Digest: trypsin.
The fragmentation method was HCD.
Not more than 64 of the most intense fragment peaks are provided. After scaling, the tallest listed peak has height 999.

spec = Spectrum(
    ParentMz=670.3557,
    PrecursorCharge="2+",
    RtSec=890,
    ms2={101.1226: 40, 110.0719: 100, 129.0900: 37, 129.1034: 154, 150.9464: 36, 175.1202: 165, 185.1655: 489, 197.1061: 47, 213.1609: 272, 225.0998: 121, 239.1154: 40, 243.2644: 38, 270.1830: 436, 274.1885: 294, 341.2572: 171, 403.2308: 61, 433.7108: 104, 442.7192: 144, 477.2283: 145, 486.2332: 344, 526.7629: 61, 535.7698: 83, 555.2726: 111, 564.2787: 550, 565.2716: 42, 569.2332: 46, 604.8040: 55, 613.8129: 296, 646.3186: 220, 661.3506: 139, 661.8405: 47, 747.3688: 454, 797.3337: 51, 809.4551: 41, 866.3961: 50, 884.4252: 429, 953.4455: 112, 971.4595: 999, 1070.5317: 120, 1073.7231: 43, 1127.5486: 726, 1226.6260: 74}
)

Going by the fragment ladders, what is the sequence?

The precursor ion at m/z 670.3557 carries charge 2+, so its neutral mass is 1338.697 Da.

y ladder (C-terminus first), start = water + proton (19.018):
y1 175.1202: +156.1024 = R
y2 274.1885: +99.0683 = V
y3 403.2308: +129.0423 = E
y5 646.3186: +243.0878 = a gap, perhaps D + Q, or E + N, or G + W
y6 747.3688: +101.0502 = T
y7 884.4252: +137.0564 = H
y8 971.4595: +87.0343 = S
y9 1070.5317: +99.0722 = V
y10 1127.5486: +57.0169 = G
y11 1226.6260: +99.0774 = V
Last y ion to MH+: 113.08 = L/I

The b series is read from the N-terminus and starts from a proton (1.007):
b2 213.1609: +212.1536 = a gap, perhaps L/I + V
b3 270.1830: +57.0221 = G

Sequence with mass gaps: LVGVSHT<gap 243.0878>EVR. Mass does not tell L from I, so L stands for either.

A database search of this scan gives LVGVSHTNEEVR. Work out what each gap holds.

243.0878 = NE (calculated 243.086)
The peptide's calculated mass is 1338.689 Da.

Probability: 99%
Fragment ions:
y8	971.46
y10	1127.55
y10++	564.28
a2	185.17
y6	747.37
b3	270.18
y7	884.43
y8++	486.23
y11++	613.81
y2	274.19
b2	213.16
y5	646.32
y1	175.12
y8-H2O++	477.23
y7++	442.72
p-H2O++	661.35
internal SH	225.10
y9	1070.53
y8-H2O	953.45
y10-H2O++	555.27
y7-H2O++	433.71
imm H	110.07
y9++	535.77
y11	1226.63
y3	403.23
y9-H2O++	526.76
y11-H2O++	604.80
internal SH-CO	197.11
p-NH3++	661.84
internal HT	239.12